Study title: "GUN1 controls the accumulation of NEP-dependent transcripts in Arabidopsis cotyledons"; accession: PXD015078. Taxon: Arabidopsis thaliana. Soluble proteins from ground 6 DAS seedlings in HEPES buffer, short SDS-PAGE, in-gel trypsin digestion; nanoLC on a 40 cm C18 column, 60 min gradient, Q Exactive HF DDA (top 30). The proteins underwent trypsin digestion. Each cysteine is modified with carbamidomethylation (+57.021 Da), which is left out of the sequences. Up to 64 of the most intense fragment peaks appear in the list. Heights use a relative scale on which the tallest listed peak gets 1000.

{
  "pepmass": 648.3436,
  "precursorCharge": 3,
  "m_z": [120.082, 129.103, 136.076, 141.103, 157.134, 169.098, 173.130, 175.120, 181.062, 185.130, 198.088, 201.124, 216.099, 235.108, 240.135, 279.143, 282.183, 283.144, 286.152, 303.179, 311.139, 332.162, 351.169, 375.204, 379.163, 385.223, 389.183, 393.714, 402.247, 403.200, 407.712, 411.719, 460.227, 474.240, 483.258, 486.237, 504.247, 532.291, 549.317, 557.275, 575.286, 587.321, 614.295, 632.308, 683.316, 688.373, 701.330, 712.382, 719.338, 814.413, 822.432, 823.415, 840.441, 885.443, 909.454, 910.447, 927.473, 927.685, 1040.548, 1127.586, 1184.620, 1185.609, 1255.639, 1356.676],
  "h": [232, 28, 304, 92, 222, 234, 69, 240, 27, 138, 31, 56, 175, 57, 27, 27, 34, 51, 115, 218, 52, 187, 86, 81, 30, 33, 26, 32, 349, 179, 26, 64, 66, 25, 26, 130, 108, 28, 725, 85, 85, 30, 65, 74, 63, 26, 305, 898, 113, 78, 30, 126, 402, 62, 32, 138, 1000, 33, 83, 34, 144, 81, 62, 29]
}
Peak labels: imm(F) at 120.08, imm(Y) at 136.08, AP-CO internal at 141.10, a2 at 157.13, AP internal at 169.10, SI-CO internal at 173.13, y1 at 175.12, b2 at 185.13, SQ-H2O internal at 198.09, SI internal at 201.12, SQ internal at 216.10, AY internal at 235.11, APA internal at 240.14, b3 at 282.18, YF-CO internal at 283.14, y2-NH3 at 286.15, y2 at 303.18, YF internal at 311.14, PAY internal at 332.16, FVQ internal at 375.20, SQY internal at 379.16, y3-NH3 at 385.22, y3 at 402.25, APAY internal at 403.20, PAYAT internal at 504.25, y4-NH3 at 532.29, y4 at 549.32, PAYATA internal at 575.29, b6 at 587.32, b7 at 688.37, y5 at 712.38, y6-NH3 at 823.42, y6 at 840.44, b10-H2O at 885.44, y7-H2O at 909.45, y7-NH3 at 910.45, y7 at 927.47, y8 at 1040.55, y9 at 1127.59, y10 at 1184.62, y11 at 1255.64
Hits: {"LAPAYATAGSISQYFVQR": 0.99}
Modified residues: none
Chemical formula: C89H135N23O26
Monoisotopic mass: 1941.9949 Da
Explained intensity: 83%
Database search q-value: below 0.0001
Observed mass: 1942.009 Da
Residues whose order the peaks leave open: L1-A2, A4-A6